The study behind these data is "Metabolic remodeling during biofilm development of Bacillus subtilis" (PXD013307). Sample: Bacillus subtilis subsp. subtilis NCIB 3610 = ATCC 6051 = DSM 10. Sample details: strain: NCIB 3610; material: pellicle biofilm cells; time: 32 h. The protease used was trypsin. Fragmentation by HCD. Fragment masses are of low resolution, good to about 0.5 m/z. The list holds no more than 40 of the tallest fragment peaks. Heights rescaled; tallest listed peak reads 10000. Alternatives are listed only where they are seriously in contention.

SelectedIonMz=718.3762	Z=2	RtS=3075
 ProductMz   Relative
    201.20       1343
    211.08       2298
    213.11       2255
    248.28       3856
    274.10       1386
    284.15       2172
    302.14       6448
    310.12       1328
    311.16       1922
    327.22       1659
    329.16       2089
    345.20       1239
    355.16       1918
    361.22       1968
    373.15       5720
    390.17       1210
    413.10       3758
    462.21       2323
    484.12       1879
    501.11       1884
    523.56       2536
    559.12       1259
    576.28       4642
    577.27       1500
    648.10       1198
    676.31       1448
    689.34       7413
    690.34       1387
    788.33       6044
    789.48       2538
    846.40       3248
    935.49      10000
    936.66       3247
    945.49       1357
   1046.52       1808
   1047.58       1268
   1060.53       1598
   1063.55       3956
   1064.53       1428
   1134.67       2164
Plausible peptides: {"N[+0.9840]GEAQFVINTLTK": "90%"}
PTMs: deamidation on N1
Elemental formula: C63H102N16O22
Monoisotopic mass: 1434.7355 Da
Error: +1.7 ppm
Intensity explained: 73%
Source protein: Carbamoyl phosphate synthase pyrimidine-specific large chain (pyrAB, P25994)
Protein positions: 1000-1012
Organism: Bacillus subtilis
Residues whose order the peaks leave open: N1-E3, T12-K13
Peaks accounted for: {"y2": 248.28, "a3": 274.10, "b3-H2O": 284.15, "b3": 302.14, "y6++ or a4": 345.20, "b4-H2O": 355.16, "y3": 361.22, "b4": 373.15, "y4": 462.21, "b5-NH3": 484.12, "b5": 501.11, "y5": 576.28, "y5 isotope": 577.27, "b6": 648.10, "y6": 689.34, "y6 isotope": 690.34, "y7": 788.33, "y7 isotope": 789.48, "y8": 935.49, "y8 isotope": 936.66, "y9-NH3": 1046.52, "y9-NH3 isotope": 1047.58, "y9": 1063.55, "y9 isotope": 1064.53, "y10": 1134.67}